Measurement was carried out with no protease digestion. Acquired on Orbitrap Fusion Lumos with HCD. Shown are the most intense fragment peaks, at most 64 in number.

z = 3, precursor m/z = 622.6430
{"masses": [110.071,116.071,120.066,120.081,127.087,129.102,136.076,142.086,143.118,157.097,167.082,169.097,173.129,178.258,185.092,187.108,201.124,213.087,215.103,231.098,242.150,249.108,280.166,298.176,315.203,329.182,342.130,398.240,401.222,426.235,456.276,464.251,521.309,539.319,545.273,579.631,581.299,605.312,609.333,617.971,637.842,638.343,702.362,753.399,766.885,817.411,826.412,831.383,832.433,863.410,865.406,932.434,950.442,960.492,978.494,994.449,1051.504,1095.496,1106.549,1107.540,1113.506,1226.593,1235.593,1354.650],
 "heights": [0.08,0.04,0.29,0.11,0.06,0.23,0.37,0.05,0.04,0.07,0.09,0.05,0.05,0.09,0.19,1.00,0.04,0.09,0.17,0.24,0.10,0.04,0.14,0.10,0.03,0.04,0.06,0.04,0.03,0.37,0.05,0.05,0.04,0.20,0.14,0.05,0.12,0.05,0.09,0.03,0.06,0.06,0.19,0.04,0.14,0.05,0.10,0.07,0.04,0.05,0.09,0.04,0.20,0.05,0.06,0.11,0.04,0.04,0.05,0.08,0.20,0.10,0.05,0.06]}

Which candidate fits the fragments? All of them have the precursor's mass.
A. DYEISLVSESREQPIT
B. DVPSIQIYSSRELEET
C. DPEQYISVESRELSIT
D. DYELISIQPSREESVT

DVPSIQIYSSRELEET (B). Matches (b and y ions) = 1 for A, 9 for B, 4 for C and 1 for D.

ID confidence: 99%
Identified fragments:
187.108,a2
136.076,immonium Y
426.235,int PSIQ
120.066,y1
231.098,y2-H2O
539.319,int PSIQI
950.442,y8
1113.506,y9
185.092,int PS
215.103,b2
280.166,int PSI-H2O
242.150,int IQ
1226.593,y10
298.176,int PSI
826.412,y14^2
167.082,int PS-H2O
157.097,int PS-CO
1354.650,y11
863.410,y7
817.411,y14-H2O^2
173.129,int SI-CO
201.124,int SI
329.182,int SIQ
249.108,y2
1095.496,y9-H2O
932.434,y8-H2O